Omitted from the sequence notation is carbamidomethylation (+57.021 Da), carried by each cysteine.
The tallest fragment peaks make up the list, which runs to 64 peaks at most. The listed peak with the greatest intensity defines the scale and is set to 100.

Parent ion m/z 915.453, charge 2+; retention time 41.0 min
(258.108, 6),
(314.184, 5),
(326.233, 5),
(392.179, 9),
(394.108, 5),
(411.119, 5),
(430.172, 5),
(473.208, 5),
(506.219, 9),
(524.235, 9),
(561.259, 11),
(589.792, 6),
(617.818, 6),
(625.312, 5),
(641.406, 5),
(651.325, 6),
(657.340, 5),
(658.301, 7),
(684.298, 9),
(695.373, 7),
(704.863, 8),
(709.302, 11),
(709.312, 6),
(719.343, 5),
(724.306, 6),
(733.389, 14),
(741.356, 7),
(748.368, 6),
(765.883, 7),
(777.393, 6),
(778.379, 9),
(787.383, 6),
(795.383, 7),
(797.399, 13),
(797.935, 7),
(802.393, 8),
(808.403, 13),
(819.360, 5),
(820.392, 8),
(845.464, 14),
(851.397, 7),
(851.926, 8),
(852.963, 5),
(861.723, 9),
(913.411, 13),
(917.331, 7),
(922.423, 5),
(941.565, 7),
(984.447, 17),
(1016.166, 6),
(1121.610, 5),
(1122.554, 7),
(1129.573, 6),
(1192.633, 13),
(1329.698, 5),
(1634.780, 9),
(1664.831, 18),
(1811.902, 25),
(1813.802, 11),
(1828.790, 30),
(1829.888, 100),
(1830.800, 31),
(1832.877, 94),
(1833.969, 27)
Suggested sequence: LYNDKVIAGFAGGTADAF [0.99]
Theoretical neutral mass: 1828.8996 Da
Explained intensity: 17%
Protein match: ATP-dependent protease subunit HslV (hslV, P0A7C0)
Organism: Escherichia coli
Observed mass: 1828.891 Da
Cleavage: one end was not made by the enzyme
Order not fixed by the main ion series: L1-Y2, N3-D4, K5-V6, G9-F10, T14-D16
Ion assignments:
1664.831	b17
984.447	y11
733.389	b6
797.399	b16^2
1192.633	b11
913.411	y10
506.219	b4
524.235	y5
695.373	b14-H2O^2
709.312	y8
777.393	y16^2
1121.610	b10

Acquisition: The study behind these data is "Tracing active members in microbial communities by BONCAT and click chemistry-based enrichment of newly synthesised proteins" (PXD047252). The study's record names Saccharomyces cerevisiae and Escherichia coli str. K-12 substr. W3110. Digestion of the proteins employed trypsin. MS/MS acquired on Bruker Daltonics timsTOF series.